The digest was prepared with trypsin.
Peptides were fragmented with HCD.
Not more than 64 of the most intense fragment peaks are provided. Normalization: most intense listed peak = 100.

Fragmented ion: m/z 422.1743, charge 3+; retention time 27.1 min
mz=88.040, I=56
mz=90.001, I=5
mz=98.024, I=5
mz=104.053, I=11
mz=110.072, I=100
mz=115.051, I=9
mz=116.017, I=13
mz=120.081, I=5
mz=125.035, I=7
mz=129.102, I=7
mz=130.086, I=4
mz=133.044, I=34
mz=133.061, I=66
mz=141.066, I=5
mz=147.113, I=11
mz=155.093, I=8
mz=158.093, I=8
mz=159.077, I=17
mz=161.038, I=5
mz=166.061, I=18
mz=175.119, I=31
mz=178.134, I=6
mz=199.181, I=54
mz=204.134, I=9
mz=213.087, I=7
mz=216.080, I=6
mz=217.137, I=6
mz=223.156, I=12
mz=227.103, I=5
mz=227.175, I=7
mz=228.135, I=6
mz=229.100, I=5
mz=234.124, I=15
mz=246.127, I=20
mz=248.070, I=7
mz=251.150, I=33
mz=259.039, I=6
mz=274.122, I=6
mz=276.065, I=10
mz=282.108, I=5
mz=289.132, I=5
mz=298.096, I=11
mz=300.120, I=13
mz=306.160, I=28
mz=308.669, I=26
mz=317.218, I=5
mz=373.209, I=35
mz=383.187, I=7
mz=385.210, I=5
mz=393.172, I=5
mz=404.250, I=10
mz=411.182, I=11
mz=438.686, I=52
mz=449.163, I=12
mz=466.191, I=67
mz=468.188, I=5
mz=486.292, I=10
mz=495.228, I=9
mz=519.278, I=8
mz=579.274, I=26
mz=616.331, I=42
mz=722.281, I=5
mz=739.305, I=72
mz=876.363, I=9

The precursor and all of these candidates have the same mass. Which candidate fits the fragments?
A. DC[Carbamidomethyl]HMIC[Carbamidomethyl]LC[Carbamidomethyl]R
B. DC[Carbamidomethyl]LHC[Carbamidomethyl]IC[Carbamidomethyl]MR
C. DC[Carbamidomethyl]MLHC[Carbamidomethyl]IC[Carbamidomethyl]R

B.

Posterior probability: 99%
Peak labels:
88.040,a1
104.053,M immonium
110.072,H immonium
133.044,C(cam) immonium
158.093,y1-NH3
175.119,y1
223.156,int LH-CO
246.127,int C[Carbamidomethyl]L-CO
248.070,a2
251.150,int LH
274.122,int C[Carbamidomethyl]L
276.065,b2
289.132,y2-NH3
298.096,int HC[Carbamidomethyl]
306.160,y2
411.182,int C[Carbamidomethyl]LH
438.686,y6^2
449.163,y3-NH3
466.191,y3
495.228,y7^2
579.274,y4
722.281,y5-NH3
739.305,y5
876.363,y6